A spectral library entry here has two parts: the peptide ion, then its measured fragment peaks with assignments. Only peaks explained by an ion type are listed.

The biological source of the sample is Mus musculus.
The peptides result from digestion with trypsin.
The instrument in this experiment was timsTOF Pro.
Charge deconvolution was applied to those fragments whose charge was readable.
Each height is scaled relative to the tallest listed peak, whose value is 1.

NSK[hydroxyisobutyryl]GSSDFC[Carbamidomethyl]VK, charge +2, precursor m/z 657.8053
(406.218 0.01) y3+
(416.216 0.04) b3+
(553.277 0.02) y4+
(557.265 0.06) y9++
(648.800 0.12) parent-H2O++
(824.364 0.01) y7-H2O+
(842.368 0.02) y7+
(899.392 0.24) y8+
(909.397 0.01) b8+
(1113.522 0.03) y9+
(1200.552 0.03) y10+
(1314.603 1.00) parent+
Posterior probability: 0.90

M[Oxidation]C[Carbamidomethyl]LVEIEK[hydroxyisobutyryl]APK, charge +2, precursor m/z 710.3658
(308.073 0.05) b2+
(315.203 0.03) y3+
(316.185 0.01) internal-EK[hydroxyisobutyryl]-CO
(344.182 0.01) internal-EK[hydroxyisobutyryl]
(421.157 0.15) b3+
(492.232 0.04) a4+
(520.224 0.08) b4+
(529.334 0.02) y4+
(649.265 0.09) b5+
(658.379 0.15) y5+
(762.341 0.02) b6+
(771.458 0.09) y6+
(900.506 0.25) y7+
(999.574 0.22) y8+
(1112.657 0.07) y9+
(1272.694 0.02) y10+
(1419.728 1.00) parent+
Posterior probability: 0.90

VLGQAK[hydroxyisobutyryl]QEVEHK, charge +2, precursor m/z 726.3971
(512.282 0.01) y4+
(641.329 0.01) y5+
(769.385 0.03) y6+
(983.518 0.02) y7+
(1054.553 0.04) y8+
(1182.614 0.02) y9+
(1222.610 0.01) y10-NH3+
(1239.638 0.12) y10+
(1352.720 0.05) y11+
(1451.788 1.00) parent+
Posterior probability: 0.90

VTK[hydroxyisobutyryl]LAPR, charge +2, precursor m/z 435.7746
(201.125 0.01) b2+
(272.172 0.06) y2+
(343.208 0.18) y3+
(377.237 0.01) y6-H2O++
(397.245 0.14) b3-H2O+
(399.261 0.01) internal-K[hydroxyisobutyryl]LA
(415.257 0.09) b3+
(456.294 0.37) y4+
(670.426 0.79) y5+
(696.435 0.01) b6+
(753.464 0.05) y6-H2O+
(771.474 0.64) y6+
(870.541 1.00) parent+
Posterior probability: 0.90